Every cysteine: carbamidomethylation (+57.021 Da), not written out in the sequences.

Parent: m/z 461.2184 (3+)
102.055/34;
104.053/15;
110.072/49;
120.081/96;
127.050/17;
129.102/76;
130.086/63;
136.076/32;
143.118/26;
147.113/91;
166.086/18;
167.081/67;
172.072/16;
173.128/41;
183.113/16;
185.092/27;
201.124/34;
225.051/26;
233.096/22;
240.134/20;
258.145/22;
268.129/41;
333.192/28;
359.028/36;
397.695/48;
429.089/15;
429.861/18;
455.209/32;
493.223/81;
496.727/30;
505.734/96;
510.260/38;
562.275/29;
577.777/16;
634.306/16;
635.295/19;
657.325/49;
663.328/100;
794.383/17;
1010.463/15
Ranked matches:
1. NGSLTN(+0.98)HFSFEK | firm, 99%
Elemental formula: C61H88N16O21
Monoisotopic mass: 1380.6310 Da
Mass error: +1.7 ppm
From protein: Trifunctional purine biosynthetic protein adenosine-3 (GART, P22102)
Protein positions: 794-805
Precursor neutral mass: 1380.633 Da
Ions assigned: [(505.73, "y8++"), (120.08, "imm(F)"), (147.11, "y1"), (129.10, "y1-H2O"), (130.09, "y1-NH3"), (657.33, "y5"), (110.07, "imm(H)"), (397.70, "y6++"), (173.13, "int. SL-CO"), (510.26, "y4"), (102.06, "imm(E)"), (201.12, "int. SL"), (455.21, "y7++"), (496.73, "y8-H2O++"), (562.28, "y9++"), (258.15, "y2-H2O"), (794.38, "y6"), (634.31, "y11++"), (172.07, "b2"), (183.11, "int. SL-H2O"), (1010.46, "y8")]

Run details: In terms of species, the sample is from Homo sapiens. Sample details: material: colorectal tissue, microdissected cells (FFPE); clinical group: adenoma. Proteolytic enzyme: trypsin. These are HCD spectra.